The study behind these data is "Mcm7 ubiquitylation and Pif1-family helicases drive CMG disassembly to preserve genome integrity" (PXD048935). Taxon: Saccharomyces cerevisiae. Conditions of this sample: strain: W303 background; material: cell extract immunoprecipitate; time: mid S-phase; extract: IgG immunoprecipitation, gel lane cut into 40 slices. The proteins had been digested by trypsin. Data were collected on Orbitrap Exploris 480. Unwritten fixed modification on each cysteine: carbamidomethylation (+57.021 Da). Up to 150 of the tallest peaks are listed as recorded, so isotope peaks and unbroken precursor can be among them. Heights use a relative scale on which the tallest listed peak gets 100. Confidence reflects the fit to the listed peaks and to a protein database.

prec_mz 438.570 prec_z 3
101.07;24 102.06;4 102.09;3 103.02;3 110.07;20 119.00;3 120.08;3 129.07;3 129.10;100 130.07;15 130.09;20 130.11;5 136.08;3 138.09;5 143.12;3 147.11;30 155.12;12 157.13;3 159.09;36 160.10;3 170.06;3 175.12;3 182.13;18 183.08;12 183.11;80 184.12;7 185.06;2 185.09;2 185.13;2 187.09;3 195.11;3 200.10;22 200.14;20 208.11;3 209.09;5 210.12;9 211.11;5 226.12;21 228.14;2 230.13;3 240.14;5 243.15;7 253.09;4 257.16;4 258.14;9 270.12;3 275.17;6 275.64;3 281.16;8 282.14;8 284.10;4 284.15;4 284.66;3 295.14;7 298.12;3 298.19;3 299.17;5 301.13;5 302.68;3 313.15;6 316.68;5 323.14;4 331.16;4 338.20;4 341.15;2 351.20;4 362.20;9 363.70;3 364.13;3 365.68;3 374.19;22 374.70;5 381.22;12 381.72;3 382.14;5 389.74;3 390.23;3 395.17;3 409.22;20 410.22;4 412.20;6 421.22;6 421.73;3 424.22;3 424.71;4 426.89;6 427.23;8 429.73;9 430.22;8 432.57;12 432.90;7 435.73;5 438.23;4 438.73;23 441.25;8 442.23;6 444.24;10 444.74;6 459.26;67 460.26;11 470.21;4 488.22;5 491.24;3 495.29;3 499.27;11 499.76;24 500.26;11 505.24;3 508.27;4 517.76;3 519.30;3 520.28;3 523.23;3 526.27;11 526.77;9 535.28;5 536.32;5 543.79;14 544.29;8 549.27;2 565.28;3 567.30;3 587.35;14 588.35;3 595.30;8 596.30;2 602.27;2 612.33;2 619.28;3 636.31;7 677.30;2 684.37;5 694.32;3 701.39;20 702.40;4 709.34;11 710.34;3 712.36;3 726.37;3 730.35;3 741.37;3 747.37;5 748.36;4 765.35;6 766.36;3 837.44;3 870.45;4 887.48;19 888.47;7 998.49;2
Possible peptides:
1. QVAQWNKPSQK (confidence 99%)
Modified residues: none; Chemical formula: C58H92N18O17; Bond coverage: 9 of 10; From protein: Ribosome biogenesis protein ERB1 (ERB1, Q04660); Taxon: Saccharomyces cerevisiae; Measured neutral mass: 1312.688 Da; Stretches of unproven order: Q1-V2
Fragment matches: a(1) at 101.07 | y(1)-H2O at 129.10 | y(1)-NH3 at 130.09 | y(1)-H2O isotope at 130.11 | y(2) 2+ at 138.09 | y(1) at 147.11 | imm. W at 159.09 | imm. W isotope at 160.10 | int PS at 185.09 | int AQ at 200.10 | a(2) at 200.14 | b(2)-H2O at 210.12 | b(2)-NH3 at 211.11 | b(2) at 228.14 | y(4) 2+ at 230.13 | int NK at 243.15 | y(2)-H2O at 257.16 | y(2)-NH3 at 258.14 | y(2) at 275.17 | b(3)-H2O at 281.16 | b(3)-NH3 at 282.14 | int PSQ-H2O at 295.14 | b(3) at 299.17 | int WN at 301.13 | int PSQ at 313.15 | y(6) 2+ at 351.20 | y(3) at 362.20 | b(4)-H2O at 409.22 | b(4) at 427.23 | precursor-H2O 3+ at 432.57 | precursor-H2O 3+ isotope at 432.90 | y(7)-NH3 2+ at 435.73 | y(4)-H2O at 441.25 | y(4)-NH3 at 442.23 | y(7) 2+ at 444.24 | y(7) 2+ isotope at 444.74 | y(4) at 459.26 | y(4) isotope at 460.26 | y(8)-H2O 2+ at 499.27 | y(8)-NH3 2+ at 499.76 | y(8)-NH3 2+ isotope at 500.26 | y(8) 2+ at 508.27 | b(9) 2+ at 520.28 | y(9)-NH3 2+ at 535.28 | y(9) 2+ at 543.79 | y(9) 2+ isotope at 544.29 | y(5) at 587.35 | b(5)-H2O at 595.30 | y(6)-NH3 at 684.37 | y(6) at 701.39 | y(6) isotope at 702.40 | b(6)-H2O at 709.34 | b(6)-H2O isotope at 710.34 | b(7)-H2O at 837.44 | y(7)-NH3 at 870.45 | y(7) at 887.48 | y(7) isotope at 888.47 | y(8)-NH3 at 998.49